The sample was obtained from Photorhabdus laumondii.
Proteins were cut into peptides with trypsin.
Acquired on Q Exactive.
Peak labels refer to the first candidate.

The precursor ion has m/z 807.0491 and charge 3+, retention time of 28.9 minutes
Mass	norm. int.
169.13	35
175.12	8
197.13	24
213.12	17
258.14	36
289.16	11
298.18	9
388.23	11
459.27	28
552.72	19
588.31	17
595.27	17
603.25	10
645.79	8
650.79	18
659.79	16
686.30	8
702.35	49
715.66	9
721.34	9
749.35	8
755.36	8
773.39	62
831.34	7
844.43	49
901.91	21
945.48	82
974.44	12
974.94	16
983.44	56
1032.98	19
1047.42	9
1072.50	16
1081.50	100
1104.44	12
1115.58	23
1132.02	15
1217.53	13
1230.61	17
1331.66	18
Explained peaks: {"int PV-CO": 169.13, "y1": 175.12, "int PV": 197.13, "b3": 258.14, "y2": 289.16, "int VTP": 298.18, "y3": 388.23, "y4": 459.27, "y5": 588.31, "b11 2+": 595.27, "y6": 702.35, "y20 3+": 721.34, "y7": 773.39, "y8": 844.43, "y17 2+": 901.91, "y9": 945.48, "y18-H2O 2+": 974.44, "y18-NH3 2+": 974.94, "y18 2+": 983.44, "y19 2+": 1032.98, "y20-H2O 2+": 1072.50, "y20 2+": 1081.50, "y11": 1115.58, "y21 2+": 1132.02, "y12": 1230.61, "y13": 1331.66}
Top candidate: GVTPVYC[Carbamidomethyl]SSHTDGITAANEAVNR
How sure: 99%
PTMs: carbamidomethylation on C7 | Molecular formula: C100H159N31O37S | Calculated mass: 2418.1234 Da | Precursor error: +0.9 ppm | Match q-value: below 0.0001 | From protein: Pyruvate kinase (pyk, A0A6L9JL40) | Residues: 422-444 | Organism: Photorhabdus laumondii